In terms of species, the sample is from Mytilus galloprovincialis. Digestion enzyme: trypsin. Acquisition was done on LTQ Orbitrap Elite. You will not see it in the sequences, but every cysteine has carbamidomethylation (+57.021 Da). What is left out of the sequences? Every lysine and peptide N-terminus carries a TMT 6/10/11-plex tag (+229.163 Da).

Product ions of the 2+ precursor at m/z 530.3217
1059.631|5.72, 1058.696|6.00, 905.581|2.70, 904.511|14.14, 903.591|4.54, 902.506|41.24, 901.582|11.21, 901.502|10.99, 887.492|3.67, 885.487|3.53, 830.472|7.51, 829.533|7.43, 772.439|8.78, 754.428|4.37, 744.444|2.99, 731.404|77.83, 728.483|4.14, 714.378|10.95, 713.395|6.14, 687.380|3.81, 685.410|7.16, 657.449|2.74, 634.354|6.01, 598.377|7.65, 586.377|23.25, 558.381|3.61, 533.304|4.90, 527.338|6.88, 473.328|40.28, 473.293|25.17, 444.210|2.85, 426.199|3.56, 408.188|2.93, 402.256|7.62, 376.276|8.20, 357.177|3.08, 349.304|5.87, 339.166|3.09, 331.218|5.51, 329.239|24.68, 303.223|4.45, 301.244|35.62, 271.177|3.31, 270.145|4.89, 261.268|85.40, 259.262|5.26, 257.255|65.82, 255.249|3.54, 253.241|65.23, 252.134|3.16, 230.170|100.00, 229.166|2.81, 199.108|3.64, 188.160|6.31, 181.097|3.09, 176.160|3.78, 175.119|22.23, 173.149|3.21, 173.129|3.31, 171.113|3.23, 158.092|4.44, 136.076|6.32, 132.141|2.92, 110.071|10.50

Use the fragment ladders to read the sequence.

At charge 2+, a precursor m/z of 530.3217 gives a neutral mass of 1058.629 Da.

y-ion series, C-terminus onward, starting at 19.018 (water plus a proton):
y1 175.119: +156.101 = R
y 533.304: +358.185 = a gap (residues unknown)
y 634.354: +101.050 = T
y 731.404: +97.050 = P
From: last y ion; to: whole peptide (MH+); difference: 328.23 = V with the terminal +229.16

b ladder (N-terminus first), start = proton (1.007):
b1 329.239: +328.232 = V with the terminal +229.16
b3 527.338: +198.099 = a gap, perhaps P + T
b4 598.377: +71.039 = A
b5 685.410: +87.033 = S
b6 772.439: +87.029 = S
Interval from the last b ion to the full peptide (MH+ less H2O): 269.19 = a gap, perhaps L/I + R

Between the cleavages of b 772.439 and y 175.119, by the precursor mass: 113.09 = L/I

The sequence assigned to this spectrum is VPTASSLR, and its computed mass is 1058.629 Da. The steps do not tell L from I, so the letters chosen there are not shown by the ladders.

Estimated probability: 0.99
Peak labels: 230.170 [intact tag], 731.404 [y7], 301.244 [a1], 329.239 [b1], 175.119 [y1], 714.378 [y7-NH3], 772.439 [b6], 598.377 [b4], 685.410 [b5], 527.338 [b3], 713.395 [y7-H2O], 634.354 [y6], 1059.631 [p], 533.304 [y5], 270.145 [internal PTA], 158.092 [y1-NH3], 754.428 [b6-H2O], 271.177 [y2-NH3], 252.134 [internal PTA-H2O], 357.177 [internal PTAS], 744.444 [a6], 444.210 [internal PTASS]